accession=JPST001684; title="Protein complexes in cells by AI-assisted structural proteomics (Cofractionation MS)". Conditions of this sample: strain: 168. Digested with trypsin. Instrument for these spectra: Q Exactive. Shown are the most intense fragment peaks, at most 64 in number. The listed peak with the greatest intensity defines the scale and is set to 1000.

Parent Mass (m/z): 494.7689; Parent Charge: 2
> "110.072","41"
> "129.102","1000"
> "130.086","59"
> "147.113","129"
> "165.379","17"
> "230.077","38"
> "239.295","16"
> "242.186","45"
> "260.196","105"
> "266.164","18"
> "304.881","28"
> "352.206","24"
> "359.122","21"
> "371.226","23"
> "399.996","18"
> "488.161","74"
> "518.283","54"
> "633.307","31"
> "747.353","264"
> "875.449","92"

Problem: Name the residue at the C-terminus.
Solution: Lysine (K)

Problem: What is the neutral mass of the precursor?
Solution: With 1.00728 as the proton mass, (m/z − 1.00728) × 2 = 987.523 Da.

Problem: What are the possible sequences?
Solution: IKNDEELK, 99%

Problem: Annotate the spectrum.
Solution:
129.10,y1-18
130.09,y1-17
147.11,y1
242.19,b2
260.20,y2
359.12,NDE internal
371.23,y3-18
488.16,NDEE internal
518.28,y4
633.31,y5
747.35,y6
875.45,y7

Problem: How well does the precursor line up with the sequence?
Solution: m/z calculated: 494.7691. Resulting error: -0.4 ppm.